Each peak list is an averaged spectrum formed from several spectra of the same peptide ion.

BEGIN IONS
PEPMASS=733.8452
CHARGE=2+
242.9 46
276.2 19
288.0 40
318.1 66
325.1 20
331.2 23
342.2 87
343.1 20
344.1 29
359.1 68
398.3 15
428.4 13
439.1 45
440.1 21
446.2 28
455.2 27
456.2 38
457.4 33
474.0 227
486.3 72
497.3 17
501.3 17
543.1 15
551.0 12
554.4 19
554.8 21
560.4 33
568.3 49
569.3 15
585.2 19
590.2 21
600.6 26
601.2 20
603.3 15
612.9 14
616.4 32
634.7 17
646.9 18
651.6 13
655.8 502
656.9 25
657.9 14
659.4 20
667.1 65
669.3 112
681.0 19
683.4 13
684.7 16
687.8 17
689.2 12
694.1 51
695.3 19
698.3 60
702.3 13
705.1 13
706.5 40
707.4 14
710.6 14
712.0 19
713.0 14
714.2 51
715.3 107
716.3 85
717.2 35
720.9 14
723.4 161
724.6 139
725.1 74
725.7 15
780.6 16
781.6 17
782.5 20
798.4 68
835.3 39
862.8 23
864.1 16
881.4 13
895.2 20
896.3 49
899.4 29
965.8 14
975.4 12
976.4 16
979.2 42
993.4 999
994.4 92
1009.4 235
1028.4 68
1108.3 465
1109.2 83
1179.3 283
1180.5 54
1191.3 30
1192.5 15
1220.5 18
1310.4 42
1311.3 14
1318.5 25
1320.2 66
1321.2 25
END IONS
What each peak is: {"439.1": "y3 +YEK", "568.3": "y4 +E", "669.3": "y5 +T", "782.5": "y6 +L", "896.3": "y7 +N", "993.4": "y8 +P", "1108.3": "y9 +D", "554.8": "y9^2", "1179.3": "y10 +A", "590.2": "y10^2", "1310.4": "y11 +M", "655.8": "y11^2", "288.0": "b3 +GVM", "359.1": "b4 +A", "474.0": "b5 +D", "798.4": "b8 +PNL", "899.4": "b9 +T", "1028.4": "b10 +E", "1191.3": "b11 +Y", "456.2": "b5-18", "667.1": "b7-18", "331.2": "a4", "446.2": "a5", "569.3": "y4 isotope", "994.4": "y8 isotope", "1109.2": "y9 isotope", "1180.5": "y10 isotope", "1192.5": "b11 isotope", "1311.3": "y11 isotope"}
Possible sequences:
  GVMADPNLTEYEK | confident
Matched intensity: 59% | Source protein: Heat shock protein 60, mitochondrial (hsp60, Q09864) | Order taken from the database: G1-V2, E12-K13

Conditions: Organism: Schizosaccharomyces pombe. Precursors were fragmented using CID. Fragments were measured at unit resolution, so match them within 0.5 m/z.